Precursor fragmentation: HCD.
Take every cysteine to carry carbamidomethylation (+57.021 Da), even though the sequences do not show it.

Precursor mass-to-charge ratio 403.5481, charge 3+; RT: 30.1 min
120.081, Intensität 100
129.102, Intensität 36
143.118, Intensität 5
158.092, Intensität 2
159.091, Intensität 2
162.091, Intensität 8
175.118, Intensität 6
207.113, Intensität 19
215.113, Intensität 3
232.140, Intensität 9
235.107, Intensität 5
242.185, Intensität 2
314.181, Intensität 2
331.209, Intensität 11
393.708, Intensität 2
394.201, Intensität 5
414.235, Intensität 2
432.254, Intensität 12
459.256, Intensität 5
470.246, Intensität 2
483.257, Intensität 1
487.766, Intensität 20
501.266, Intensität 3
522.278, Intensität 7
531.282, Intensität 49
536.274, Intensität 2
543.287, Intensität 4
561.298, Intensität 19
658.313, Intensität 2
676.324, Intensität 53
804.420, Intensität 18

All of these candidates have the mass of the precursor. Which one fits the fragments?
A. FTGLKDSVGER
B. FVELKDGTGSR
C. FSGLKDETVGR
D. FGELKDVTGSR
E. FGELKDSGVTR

Option C. Number of matched b and y ions: 2 for A, 2 for B, 11 for C, 2 for D and 3 for E.

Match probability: 0.99
Interpreted peaks: imm. F = 120.081, y1-17 = 158.092, y1 = 175.118, a2 = 207.113, y2-17 = 215.113, y2 = 232.140, b2 = 235.107, int. LK = 242.185, y3-17 = 314.181, y3 = 331.209, y7-18^2 = 393.708, y7-17^2 = 394.201, int. GLKD = 414.235, y4 = 432.254, y8^2 = 459.256, y9^2 = 487.766, y10-18^2 = 522.278, y10^2 = 531.282, y5-18 = 543.287, y5 = 561.298, y6-18 = 658.313, y6 = 676.324, y7 = 804.420